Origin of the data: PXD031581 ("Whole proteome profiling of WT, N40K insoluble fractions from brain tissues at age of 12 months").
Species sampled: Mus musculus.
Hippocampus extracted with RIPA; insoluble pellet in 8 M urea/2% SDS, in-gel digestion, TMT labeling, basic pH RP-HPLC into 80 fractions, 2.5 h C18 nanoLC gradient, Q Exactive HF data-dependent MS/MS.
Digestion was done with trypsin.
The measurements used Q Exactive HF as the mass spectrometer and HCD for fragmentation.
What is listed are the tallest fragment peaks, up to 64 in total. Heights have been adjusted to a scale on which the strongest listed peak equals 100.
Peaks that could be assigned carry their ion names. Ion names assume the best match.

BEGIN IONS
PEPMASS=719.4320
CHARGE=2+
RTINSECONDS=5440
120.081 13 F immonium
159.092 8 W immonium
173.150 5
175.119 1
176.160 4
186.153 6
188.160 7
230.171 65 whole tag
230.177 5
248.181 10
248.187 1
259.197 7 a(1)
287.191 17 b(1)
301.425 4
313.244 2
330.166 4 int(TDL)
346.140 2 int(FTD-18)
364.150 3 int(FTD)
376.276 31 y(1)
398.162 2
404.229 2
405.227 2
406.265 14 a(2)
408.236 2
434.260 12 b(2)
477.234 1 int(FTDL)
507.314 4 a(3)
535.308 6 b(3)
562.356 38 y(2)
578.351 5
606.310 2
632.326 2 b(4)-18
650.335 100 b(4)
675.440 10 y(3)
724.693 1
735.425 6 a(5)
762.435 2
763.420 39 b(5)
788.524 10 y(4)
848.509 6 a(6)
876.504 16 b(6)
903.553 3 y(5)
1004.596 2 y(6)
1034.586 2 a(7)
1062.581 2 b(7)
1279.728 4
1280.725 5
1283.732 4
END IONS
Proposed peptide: [TMT6plex]-GFTDLIWK[TMT6plex] 0.99
Calculated monoisotopic mass: 1436.8433 Da; Error: +4.3 ppm; Share of listed intensity explained: 85%; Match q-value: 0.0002; From protein: Brefeldin A-inhibited guanine nucleotide-exchange protein 3 (Arfgef3, Q3UGY8); Protein's organism: Mus musculus; Order taken from the database: none